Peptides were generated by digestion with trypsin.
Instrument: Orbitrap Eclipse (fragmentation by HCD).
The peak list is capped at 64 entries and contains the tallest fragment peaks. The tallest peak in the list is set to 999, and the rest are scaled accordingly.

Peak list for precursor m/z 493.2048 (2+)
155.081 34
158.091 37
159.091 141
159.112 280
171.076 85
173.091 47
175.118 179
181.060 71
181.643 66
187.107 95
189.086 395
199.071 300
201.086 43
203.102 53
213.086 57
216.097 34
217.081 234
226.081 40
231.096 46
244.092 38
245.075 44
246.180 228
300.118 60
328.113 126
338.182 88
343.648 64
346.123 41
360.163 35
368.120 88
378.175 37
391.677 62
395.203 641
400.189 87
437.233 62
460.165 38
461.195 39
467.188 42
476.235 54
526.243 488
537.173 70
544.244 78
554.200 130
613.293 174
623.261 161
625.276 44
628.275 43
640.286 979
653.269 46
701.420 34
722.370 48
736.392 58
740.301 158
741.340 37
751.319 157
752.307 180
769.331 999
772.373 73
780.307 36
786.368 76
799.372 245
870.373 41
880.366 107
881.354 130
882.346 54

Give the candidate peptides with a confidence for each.
DTENMGYR [firm]

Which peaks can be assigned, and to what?
158.09: y1-NH3
175.12: y1
189.09: a2
199.07: b2-H2O
203.10: int TE-CO
213.09: int TE-H2O
216.10: int EN-CO
217.08: b2
226.08: int EN-H2O
231.10: int TE
244.09: int EN
328.11: b3-H2O
338.18: y2
346.12: b3
378.18: y3-NH3
395.20: y3
460.17: b4
526.24: y4
623.26: y5-NH3
640.29: y5
751.32: y6-H2O
752.31: y6-NH3
769.33: y6
870.37: y7

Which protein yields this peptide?
DnaJ-related protein SCJ1 (SCJ1, P25303), residues 279 to 286.